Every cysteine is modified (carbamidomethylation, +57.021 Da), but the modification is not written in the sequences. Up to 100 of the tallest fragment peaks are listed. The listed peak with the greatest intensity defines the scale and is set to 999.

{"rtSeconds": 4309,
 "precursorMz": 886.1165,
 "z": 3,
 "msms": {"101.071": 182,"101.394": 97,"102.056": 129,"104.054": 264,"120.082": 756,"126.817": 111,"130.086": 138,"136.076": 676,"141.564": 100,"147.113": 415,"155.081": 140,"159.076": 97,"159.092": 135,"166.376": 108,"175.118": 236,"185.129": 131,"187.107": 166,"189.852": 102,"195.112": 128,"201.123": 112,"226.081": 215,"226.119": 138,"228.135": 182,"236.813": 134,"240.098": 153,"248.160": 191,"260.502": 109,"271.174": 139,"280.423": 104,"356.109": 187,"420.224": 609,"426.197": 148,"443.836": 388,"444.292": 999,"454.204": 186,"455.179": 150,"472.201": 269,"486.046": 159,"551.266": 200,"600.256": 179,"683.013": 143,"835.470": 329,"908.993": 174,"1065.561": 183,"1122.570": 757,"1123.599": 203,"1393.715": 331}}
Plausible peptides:
* QEDVQPPPQMITGIGTEYIN[Deamidated]GVIR [probable]
Mods: deamidation on N20; Chemical formula: C116H186N30O39S; Calculated monoisotopic mass: 2655.3214 Da; Precursor error: +2.4 ppm; Intensity explained: 58%; Cleavages seen: 8 of 23
Assignments: 175.118 -> y1; 444.292 -> y4; 835.470 -> y7; 1065.561 -> y9; 1122.570 -> y10; 1393.715 -> y13; 472.201 -> b4; 600.256 -> b5; 271.174 -> y2-NH3; 240.098 -> b2-H2O; 356.109 -> b3-NH3; 455.179 -> b4-NH3; 101.071 -> a1; 159.076 -> TG internal; 195.112 -> PP internal; 226.119 -> QP internal; 228.135 -> VQ internal; 420.224 -> QPPP internal; 551.266 -> PPPQM internal; 102.056 -> Imm-E; 104.054 -> Imm-M; 136.076 -> Imm-Y

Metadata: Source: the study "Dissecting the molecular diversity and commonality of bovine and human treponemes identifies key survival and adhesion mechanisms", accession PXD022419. Sample conditions: material: cell pellet. The digesting enzyme was trypsin. The spectra were recorded on Q Exactive.